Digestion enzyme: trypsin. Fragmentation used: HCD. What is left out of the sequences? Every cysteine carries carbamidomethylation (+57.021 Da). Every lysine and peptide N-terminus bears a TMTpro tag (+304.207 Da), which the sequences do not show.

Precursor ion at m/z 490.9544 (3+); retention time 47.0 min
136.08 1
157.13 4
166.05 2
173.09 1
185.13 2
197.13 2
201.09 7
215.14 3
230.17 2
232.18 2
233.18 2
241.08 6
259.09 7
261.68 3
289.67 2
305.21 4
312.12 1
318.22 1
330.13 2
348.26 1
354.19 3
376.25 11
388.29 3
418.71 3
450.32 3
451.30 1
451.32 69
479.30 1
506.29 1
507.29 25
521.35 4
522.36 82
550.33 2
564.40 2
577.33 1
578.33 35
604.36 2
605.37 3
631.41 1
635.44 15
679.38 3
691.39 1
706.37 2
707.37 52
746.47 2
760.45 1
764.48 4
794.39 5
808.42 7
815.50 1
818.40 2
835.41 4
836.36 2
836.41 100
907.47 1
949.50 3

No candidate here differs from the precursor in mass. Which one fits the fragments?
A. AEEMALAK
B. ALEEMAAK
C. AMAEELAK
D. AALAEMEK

Candidate C.

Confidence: confident, 99%
Fragment matches: 157.13 -> int LA-CO, 173.09 -> int AE-CO, 185.13 -> int LA, 201.09 -> int AE, 241.08 -> int EE-H2O, 259.09 -> int EE, 261.68 -> y2^2+, 305.21 -> cleaved tag, 312.12 -> int AEE-H2O, 318.22 -> y3^2+, 330.13 -> int AEE, 348.26 -> a1, 376.25 -> b1, 451.32 -> y1, 479.30 -> a2, 507.29 -> b2, 522.36 -> y2, 550.33 -> a3, 578.33 -> b3, 635.44 -> y3, 679.38 -> a4, 707.37 -> b4, 746.47 -> y4-H2O, 764.48 -> y4, 808.42 -> a5, 818.40 -> b5-H2O, 836.41 -> b5, 949.50 -> b6